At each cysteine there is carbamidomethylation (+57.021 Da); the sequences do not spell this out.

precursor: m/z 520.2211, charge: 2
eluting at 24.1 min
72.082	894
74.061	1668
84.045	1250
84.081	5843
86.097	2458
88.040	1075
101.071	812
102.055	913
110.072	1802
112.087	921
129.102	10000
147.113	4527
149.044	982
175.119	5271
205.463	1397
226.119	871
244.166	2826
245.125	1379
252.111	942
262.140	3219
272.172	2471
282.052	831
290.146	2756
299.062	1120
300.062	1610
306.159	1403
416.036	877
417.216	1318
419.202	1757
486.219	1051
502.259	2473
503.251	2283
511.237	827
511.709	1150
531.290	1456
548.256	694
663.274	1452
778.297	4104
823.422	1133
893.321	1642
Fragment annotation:
147.11	y_1 +K
262.14	y_2 +D
419.20	b_3 +RFD
548.26	b_4 +E
663.27	b_5 +D
778.30	b_6 +D
893.32	b_7 +D
129.10	y_1-H2O
511.71	p-NH3++
84.05	imm(E-H2O)
84.08	imm(K-NH3)
88.04	imm(D)
102.06	imm(E)
112.09	imm(R-NH3)
Ranked matches:
1) RFDEDDDK (prob. 99%)
Calculated mass: 1038.4254 Da
Matched intensity: 47%
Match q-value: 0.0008
Protein: Liprin-alpha-1 (PPFIA1, Q13136)
Taxon: Homo sapiens

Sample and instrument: Sampled organism(s): Homo sapiens. The study examines how H3.3K27M oncohistones drive CREB5/ID1 expression to sustain stem-like states in diffuse intrinsic pontine glioma cells, and how CREB5 cooperates with BRG1. Flag-tag immunoprecipitation coupled with mass spectrometry was used to identify interaction partners of a Flag-tagged bait, compared with an empty-vector control. Experimental condition: material: anti-Flag immunoprecipitate from whole-cell lysate; extract: Flag affinity pull-down, SDS-PAGE gel bands. Proteolysis was carried out with trypsin. Acquisition details: instrument Q Exactive HF, fragmentation HCD.